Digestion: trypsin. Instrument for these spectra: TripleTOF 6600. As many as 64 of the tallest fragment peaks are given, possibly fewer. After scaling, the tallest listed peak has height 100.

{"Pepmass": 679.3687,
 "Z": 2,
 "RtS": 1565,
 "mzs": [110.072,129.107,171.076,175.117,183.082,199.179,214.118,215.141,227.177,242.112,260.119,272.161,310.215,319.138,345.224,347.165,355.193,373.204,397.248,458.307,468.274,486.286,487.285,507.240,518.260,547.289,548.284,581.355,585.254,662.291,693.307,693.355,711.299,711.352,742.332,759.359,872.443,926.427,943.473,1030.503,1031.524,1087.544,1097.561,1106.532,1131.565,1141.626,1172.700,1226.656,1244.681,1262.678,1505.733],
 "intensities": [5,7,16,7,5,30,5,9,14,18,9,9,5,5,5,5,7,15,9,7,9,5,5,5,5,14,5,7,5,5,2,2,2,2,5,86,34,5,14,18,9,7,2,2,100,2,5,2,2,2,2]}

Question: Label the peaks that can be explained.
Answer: y1 = 175.117, y3 = 347.165, y5 = 547.289, y7 = 759.359, y8 = 872.443, y9 = 943.473, y10 = 1030.503, y11 = 1131.565, b2 = 227.177, b5 = 486.286, y7-NH3 = 742.332, y10-NH3 2+ = 507.240, y12-H2O = 1226.656, b3-H2O = 310.215, b4-H2O = 397.248, b5-H2O = 468.274, b6-H2O = 581.355, a2 = 199.179, SAL internal = 272.161, ITSA internal = 373.204

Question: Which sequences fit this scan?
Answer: IITSALPDTVGDR [0.99]

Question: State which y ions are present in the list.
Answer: y1, y3, y5, y7, y8, y9, y10 and y11.